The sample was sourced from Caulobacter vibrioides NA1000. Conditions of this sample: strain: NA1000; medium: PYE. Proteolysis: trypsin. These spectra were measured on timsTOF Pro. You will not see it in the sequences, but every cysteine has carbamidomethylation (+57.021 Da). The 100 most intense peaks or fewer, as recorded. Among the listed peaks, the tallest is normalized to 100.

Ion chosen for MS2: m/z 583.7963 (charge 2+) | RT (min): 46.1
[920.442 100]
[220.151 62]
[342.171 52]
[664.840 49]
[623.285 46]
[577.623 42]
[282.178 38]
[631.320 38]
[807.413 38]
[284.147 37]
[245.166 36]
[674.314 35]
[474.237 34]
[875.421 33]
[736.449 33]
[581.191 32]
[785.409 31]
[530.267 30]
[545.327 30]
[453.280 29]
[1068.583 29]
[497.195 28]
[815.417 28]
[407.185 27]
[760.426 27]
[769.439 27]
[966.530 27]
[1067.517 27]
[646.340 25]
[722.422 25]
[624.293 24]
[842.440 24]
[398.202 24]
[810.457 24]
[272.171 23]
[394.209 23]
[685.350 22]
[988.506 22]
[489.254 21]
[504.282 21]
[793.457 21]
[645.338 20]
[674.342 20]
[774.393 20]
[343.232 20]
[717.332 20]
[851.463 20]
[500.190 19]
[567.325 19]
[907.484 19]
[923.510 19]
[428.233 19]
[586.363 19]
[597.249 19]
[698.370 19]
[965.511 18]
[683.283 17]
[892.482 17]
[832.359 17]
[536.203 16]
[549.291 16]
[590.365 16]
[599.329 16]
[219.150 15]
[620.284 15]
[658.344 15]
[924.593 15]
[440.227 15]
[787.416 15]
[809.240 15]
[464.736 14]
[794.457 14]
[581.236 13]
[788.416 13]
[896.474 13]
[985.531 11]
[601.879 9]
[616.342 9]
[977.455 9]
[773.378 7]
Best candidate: VFFDKPWID, 0.80; or none of these, 0.20
Precursor neutral mass: 1165.578 Da
Identified fragments:
219.150 a2
394.209 b3
530.267 y4
658.344 y5
773.378 y6
920.442 y7
1067.517 y8